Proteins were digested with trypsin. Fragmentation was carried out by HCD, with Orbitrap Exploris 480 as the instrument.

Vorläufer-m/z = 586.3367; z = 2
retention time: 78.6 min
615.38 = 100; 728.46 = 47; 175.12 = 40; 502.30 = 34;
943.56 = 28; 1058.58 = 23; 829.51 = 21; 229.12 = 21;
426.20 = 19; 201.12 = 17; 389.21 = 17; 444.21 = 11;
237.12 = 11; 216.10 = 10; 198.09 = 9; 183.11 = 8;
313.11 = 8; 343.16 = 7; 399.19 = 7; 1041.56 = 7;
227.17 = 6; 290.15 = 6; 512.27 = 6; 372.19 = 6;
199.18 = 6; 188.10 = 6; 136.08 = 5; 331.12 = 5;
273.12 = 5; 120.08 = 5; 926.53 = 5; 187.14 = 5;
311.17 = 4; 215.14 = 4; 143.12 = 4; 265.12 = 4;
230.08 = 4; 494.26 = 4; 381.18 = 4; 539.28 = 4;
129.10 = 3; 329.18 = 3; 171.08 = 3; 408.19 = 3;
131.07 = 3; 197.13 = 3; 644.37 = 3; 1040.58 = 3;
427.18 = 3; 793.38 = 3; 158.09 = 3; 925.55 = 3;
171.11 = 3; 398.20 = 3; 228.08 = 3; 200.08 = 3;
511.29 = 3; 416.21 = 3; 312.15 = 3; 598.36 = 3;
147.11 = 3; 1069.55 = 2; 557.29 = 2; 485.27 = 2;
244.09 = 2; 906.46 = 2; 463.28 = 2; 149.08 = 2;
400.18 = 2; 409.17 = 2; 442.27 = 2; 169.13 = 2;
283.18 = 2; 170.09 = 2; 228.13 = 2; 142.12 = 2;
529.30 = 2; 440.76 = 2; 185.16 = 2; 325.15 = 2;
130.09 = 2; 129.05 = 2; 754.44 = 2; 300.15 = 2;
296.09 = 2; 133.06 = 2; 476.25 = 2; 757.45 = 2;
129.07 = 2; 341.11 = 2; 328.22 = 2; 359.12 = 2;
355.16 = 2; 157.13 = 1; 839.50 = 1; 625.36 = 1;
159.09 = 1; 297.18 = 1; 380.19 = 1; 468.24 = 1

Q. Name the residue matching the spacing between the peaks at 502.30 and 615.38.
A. Observed difference: 113.08. Matching residue: leucine or isoleucine (L/I). Residue mass: 113.08.

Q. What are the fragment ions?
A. 175.12 = y_1 +R | 290.15 = y_2 +D | 389.21 = y_3 +V | 502.30 = y_4 +I | 615.38 = y_5 +L | 728.46 = y_6 +I | 829.51 = y_7 +T | 943.56 = y_8 +N | 1058.58 = y_9 +D | 229.12 = b_2 +LD | 343.16 = b_3 +N | 444.21 = b_4 +T | 557.29 = b_5 +I | 158.09 = y_1-NH3 | 273.12 = y_2-NH3 | 372.19 = y_3-NH3 | 485.27 = y_4-NH3 | 598.36 = y_5-NH3 | 925.55 = y_8-H2O | 926.53 = y_8-NH3 | 463.28 = y_8-H2O²⁺ | 1040.58 = y_9-H2O | 1041.56 = y_9-NH3 | 325.15 = b_3-H2O | 426.20 = b_4-H2O | 539.28 = b_5-H2O | 201.12 = a_2 | 416.21 = a_4 | 529.30 = a_5 | 187.14 = internal TI-CO | 188.10 = internal NT-CO | 197.13 = internal TI-H2O | 198.09 = internal NT-H2O | 199.18 = internal IL-CO | 215.14 = internal TI | 216.10 = internal NT | 227.17 = internal IL | 230.08 = internal DN | 311.17 = internal NTI-H2O | 313.11 = internal DNT-H2O | 328.22 = internal TIL | 329.18 = internal NTI | 331.12 = internal DNT | 442.27 = internal NTIL

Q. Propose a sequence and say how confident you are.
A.
  LDNTILIVDR | 99%

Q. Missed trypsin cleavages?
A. None present.

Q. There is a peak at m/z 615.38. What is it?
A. The peak at m/z 615.38 is y_5: the last 5 residues (LIVDR), charge 1+.

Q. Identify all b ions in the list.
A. b2, b3, b4 and b5.